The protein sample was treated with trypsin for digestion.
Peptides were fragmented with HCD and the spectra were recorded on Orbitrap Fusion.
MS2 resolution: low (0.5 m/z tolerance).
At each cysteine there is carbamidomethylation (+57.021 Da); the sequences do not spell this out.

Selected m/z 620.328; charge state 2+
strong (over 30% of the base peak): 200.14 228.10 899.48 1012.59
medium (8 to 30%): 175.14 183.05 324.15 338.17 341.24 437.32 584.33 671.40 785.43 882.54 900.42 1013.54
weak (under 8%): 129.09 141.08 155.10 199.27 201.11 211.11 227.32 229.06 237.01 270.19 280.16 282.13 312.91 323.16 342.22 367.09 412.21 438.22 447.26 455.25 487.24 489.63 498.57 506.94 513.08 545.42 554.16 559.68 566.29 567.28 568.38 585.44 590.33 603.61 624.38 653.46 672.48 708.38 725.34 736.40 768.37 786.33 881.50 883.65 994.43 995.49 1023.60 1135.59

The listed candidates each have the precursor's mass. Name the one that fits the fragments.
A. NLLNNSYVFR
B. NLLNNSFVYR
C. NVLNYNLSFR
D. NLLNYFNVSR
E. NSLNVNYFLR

B, sequence NLLNNSFVYR. The b and y ions that match come to 10 for A, 12 for B, 1 for C, 8 for D and 1 for E.

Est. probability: 0.99
Peak annotations: 175.14: y(1), 338.17: y(2), 584.33: y(4), 671.40: y(5), 785.43: y(6), 899.48: y(7), 1012.59: y(8), 228.10: b(2), 341.24: b(3), 455.25: b(4), 566.29: y(4)-H2O, 567.28: y(4)-NH3, 653.46: y(5)-H2O, 768.37: y(6)-NH3, 881.50: y(7)-H2O, 995.49: y(8)-NH3, 211.11: b(2)-NH3, 323.16: b(3)-H2O, 324.15: b(3)-NH3, 200.14: a(2), 437.32: y(3) or b(4)-H2O, 585.44: y(4) 13C, 672.48: y(5) 13C, 900.42: y(7) 13C, 1013.54: y(8) 13C